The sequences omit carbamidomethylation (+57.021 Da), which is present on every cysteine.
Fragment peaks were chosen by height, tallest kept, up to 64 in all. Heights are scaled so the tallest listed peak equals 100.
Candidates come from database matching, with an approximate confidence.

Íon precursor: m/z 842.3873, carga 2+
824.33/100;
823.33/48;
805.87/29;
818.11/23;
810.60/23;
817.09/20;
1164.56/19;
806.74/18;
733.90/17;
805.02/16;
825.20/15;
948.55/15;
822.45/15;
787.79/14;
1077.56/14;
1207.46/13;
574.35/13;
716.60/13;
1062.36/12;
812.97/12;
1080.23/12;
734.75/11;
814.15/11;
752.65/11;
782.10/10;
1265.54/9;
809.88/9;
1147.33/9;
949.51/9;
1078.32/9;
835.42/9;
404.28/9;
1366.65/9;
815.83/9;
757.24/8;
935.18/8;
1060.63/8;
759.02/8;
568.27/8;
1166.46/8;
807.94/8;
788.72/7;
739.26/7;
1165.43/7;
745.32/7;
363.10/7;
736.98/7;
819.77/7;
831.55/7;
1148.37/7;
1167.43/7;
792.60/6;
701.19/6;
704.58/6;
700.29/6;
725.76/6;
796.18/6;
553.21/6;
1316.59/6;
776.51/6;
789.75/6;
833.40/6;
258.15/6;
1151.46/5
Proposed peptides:
* TN(+0.98)TTTSETNESLASAR - probable, 90%
Modifications: deamidation on N2
Molecular formula: C65H110N20O32
Theoretical neutral mass: 1682.7595 Da
Intensity explained: 16%
Backbone bonds with an ion: 7 of 15
Protein: NADH:flavin oxidoreductase/NADH oxidase N-terminal domain-containing protein (KP509_04G057800, A0A8T2V0P9)
Taxon: Ceratopteris richardii
Precursor neutral mass: 1682.760 Da
Fragment matches:
404.28	y4
833.40	p-H2O^2
948.55	y9
949.51	y9 isotope
1060.63	y10-NH3
1062.36	b10-H2O
1077.56	y10
1080.23	b10
1164.56	y11
1165.43	y11 isotope
1265.54	y12
1366.65	y13

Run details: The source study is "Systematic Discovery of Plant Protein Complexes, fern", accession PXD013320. This one is from Ceratopteris richardii. Recorded for this sample: run type: fraction series; material: frond extract; extract: native extract, size exclusion chromatography. Digestion protease: trypsin. Data were collected on Orbitrap Fusion. Fragment m/z values are accurate only to about 0.5.